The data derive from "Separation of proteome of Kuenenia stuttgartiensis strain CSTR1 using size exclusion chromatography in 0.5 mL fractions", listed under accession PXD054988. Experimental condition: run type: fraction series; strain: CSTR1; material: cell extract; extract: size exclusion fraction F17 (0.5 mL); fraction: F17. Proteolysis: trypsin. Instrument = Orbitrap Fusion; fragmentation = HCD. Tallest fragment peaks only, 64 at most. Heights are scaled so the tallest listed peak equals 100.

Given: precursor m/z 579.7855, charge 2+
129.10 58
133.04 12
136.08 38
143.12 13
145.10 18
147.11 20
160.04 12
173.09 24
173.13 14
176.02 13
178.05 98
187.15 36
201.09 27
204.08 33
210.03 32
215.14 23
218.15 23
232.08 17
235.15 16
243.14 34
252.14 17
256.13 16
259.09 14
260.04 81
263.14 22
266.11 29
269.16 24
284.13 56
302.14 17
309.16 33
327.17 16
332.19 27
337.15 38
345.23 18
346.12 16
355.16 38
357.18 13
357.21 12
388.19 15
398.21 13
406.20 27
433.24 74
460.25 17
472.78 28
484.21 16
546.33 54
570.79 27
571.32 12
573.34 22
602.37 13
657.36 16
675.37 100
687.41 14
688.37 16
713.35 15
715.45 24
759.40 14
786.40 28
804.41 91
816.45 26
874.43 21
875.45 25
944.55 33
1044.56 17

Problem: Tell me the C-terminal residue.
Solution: It is lysine (K).

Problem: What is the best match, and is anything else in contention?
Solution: (pyro)-QATAEEITNAK
Confidence: 99%

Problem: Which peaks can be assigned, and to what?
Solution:
147.11,y1 +K
218.15,y2 +A
332.19,y3 +N
433.24,y4 +T
546.33,y5 +I
675.37,y6 +E
804.41,y7 +E
875.45,y8 +A
284.13,b3 +(pyro)-QAT
355.16,b4 +A
484.21,b5 +E
129.10,y1-H2O
657.36,y6-H2O
786.40,y7-H2O
266.11,b3-H2O
337.15,b4-H2O
256.13,a3
327.17,a4
570.79,parent-H2O++
302.14,int. TAE

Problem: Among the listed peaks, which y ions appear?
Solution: y1, y2, y3, y4, y5, y6, y7 and y8.